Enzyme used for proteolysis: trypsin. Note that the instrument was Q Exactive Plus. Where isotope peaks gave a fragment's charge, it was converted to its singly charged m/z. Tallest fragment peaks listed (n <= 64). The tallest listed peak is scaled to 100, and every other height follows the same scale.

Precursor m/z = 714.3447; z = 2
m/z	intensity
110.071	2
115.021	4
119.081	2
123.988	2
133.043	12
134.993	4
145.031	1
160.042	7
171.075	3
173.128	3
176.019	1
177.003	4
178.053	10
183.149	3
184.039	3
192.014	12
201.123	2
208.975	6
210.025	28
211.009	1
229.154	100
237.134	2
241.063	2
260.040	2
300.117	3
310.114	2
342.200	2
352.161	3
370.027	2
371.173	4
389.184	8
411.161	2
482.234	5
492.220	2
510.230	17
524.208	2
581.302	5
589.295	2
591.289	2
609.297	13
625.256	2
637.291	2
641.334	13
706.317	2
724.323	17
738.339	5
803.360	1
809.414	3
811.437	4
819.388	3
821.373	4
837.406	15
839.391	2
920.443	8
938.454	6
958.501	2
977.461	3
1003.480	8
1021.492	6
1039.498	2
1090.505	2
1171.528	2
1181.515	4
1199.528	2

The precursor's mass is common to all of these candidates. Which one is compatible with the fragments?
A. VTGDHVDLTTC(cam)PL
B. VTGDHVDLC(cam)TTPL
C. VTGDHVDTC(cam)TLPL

Selected: A, VTGDHVDLTTC(cam)PL. Count of matched b and y ions: 11 for A, 9 for B and 7 for C.

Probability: 0.99
Identified fragments:
y2	229.154
b5	510.230
b7	724.323
b8	837.406
b6	609.297
immonium C(cam)	133.043
y3	389.184
b9-18	920.443
b9	938.454
b10-18	1021.492
a5	482.234
a6	581.302
y3-18	371.173
b11-18	1181.515
a8	809.414
a2	173.128
int. DHV	352.161
y7	819.388
immonium H	110.071
b2	201.123
b7-18	706.317
b10	1039.498
b11	1199.528
int. HV	237.134
int. GDH	310.114
int. TGDH	411.161
b5-18	492.220